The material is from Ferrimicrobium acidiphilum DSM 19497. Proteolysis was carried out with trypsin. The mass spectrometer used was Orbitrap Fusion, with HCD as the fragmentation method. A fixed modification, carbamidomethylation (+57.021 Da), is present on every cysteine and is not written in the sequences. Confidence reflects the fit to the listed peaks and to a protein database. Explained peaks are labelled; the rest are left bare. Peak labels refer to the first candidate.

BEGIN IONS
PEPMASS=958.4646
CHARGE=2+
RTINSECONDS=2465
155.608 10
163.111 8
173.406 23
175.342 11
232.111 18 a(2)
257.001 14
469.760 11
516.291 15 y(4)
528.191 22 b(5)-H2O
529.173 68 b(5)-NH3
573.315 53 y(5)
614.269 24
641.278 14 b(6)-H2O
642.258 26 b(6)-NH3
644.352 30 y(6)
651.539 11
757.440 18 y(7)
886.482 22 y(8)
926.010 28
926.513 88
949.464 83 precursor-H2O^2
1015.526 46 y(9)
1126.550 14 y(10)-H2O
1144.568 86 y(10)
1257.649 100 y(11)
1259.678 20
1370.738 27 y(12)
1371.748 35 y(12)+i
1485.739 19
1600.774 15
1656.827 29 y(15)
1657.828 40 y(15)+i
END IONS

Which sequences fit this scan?
1) QMGNDILEEELAGPRPF - 99%

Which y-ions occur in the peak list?
y4, y5, y6, y7, y8, y9, y10, y11, y12 and y15.

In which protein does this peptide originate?
DUF262 domain-containing protein (FEAC_28740, A0A0D8FQI6), residues 693 to 709.

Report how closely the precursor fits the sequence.
With a calculated m/z of 958.4646, the error comes to 0.0 ppm.